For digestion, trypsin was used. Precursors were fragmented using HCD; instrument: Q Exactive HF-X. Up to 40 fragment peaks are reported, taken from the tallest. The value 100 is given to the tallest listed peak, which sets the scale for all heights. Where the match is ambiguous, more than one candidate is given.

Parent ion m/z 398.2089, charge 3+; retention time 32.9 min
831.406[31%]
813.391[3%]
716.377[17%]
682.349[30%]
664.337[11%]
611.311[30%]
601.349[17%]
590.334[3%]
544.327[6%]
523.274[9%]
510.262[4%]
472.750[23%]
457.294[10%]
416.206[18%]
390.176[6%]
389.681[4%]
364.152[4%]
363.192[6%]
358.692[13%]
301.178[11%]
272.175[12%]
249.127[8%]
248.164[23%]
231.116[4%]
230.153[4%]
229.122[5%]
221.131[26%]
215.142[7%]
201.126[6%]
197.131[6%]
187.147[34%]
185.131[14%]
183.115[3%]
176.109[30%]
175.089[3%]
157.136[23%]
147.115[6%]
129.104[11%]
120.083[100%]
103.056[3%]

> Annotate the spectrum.
120.083 -> imm(F), 187.147 -> int TL-CO, 197.131 -> int TL-H2O, 201.126 -> int LD-CO, 215.142 -> int TL, 221.131 -> a2, 229.122 -> int LD, 231.116 -> b2-H2O, 249.127 -> b2, 272.175 -> y2, 301.178 -> y6 2+, 358.692 -> y7 2+, 416.206 -> y8 2+, 457.294 -> y4, 472.750 -> y9 2+, 523.274 -> y10 2+, 544.327 -> y5, 601.349 -> y6, 716.377 -> y7, 813.391 -> y8-H2O, 831.406 -> y8

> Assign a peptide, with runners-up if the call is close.
1. FTLDDGSGKPR - 0.99

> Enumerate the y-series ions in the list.
y2, y4, y5, y6, y7, y8, y9 and y10.